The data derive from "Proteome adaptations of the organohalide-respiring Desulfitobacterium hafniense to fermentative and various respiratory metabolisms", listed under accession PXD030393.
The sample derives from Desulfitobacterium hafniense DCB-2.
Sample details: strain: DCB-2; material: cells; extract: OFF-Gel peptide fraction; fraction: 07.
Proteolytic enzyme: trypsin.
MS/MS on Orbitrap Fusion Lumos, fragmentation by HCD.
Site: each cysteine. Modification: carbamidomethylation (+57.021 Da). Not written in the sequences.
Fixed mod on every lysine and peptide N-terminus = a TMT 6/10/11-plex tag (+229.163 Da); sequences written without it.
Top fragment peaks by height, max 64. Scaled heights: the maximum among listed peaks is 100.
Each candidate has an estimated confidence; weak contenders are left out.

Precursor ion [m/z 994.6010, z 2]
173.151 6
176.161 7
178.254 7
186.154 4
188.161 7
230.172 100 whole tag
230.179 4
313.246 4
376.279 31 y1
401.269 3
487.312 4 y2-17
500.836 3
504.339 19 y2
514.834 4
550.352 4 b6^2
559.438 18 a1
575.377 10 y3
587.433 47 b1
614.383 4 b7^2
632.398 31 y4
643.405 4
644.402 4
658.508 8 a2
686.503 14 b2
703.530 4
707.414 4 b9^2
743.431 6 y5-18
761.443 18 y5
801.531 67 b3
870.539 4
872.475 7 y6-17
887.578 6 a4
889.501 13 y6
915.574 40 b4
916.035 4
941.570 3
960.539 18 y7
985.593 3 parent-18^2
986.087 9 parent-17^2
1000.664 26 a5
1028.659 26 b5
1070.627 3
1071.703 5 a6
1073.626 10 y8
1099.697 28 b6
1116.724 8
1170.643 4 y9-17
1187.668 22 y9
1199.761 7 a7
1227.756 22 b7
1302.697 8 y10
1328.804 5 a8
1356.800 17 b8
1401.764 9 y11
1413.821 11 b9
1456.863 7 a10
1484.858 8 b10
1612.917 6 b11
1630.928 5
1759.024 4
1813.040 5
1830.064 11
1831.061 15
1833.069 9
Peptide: KVDNLAQEGAQK
Estimated probability: 99%
Other possibilities: none
Modified residues: only the fixed ones; Calculated mass: 1987.1671 Da; Bond coverage: 11 of 11; Precursor neutral mass: 1987.187 Da; Order taken from the database: none